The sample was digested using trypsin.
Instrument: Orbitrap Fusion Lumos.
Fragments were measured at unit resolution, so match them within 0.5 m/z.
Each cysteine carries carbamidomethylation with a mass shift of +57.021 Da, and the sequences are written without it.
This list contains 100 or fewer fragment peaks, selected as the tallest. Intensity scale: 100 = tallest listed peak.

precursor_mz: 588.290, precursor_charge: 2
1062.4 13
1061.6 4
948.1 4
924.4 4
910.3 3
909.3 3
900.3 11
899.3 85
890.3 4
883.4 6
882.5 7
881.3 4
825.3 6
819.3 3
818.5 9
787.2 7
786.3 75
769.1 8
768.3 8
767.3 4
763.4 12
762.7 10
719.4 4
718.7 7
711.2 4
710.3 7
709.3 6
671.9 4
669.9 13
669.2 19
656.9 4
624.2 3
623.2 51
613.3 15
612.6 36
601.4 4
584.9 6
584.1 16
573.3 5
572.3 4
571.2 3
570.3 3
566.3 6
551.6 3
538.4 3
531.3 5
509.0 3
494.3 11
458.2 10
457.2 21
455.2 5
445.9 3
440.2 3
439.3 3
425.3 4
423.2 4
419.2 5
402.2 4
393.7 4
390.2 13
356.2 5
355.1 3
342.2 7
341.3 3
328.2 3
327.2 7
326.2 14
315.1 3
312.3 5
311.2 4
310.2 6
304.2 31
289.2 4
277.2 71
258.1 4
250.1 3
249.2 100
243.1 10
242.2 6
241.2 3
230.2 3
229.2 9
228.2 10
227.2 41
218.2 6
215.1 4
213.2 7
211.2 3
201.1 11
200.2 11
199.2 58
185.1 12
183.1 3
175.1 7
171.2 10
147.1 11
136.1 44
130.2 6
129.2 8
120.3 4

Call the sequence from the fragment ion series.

The neutral mass is 1174.565 Da for the 2+ precursor at m/z 588.290.

y ladder (C-terminus first), start = water + proton (19.018):
y1 175.1: +156.1 = R
y2 304.2: +129.1 = E
y3 419.2: +115.0 = D
y5 623.2: +204.0 = maybe F + G, or G + M(+15.99); order not shown
y6 786.3: +163.1 = Y
y7 899.3: +113.0 = L/I
y8 1062.4: +163.1 = Y
End of the y ladder to MH+: 113.2 = L/I

b series, reading in from the N-terminus, initial value a proton (1.007):
b2 277.2: +276.2 = maybe E + F, or E + M(+15.99), or L/I + Y; order not shown
b3 390.2: +113.0 = L/I

Sequence with mass gaps: LYLY<gap 204.0>DER. I and L are not distinguished.

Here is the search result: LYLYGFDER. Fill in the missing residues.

204.0 Da is GF, whose residues add up to 204.090.
Total: 1174.566 Da calculated, 1174.565 Da from the precursor.

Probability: 99%
Marked peaks:
immonium Y 136.1
y1 175.1
a2 249.2
b2 277.2
y2 304.2
b3 390.2
y3-NH3 402.2
y3 419.2
y5 623.2
y5 M+1 624.2
y6-H2O 768.3
y6 786.3
y6 M+1 787.2
y7 899.3
y7 M+1 900.3
y8 1062.4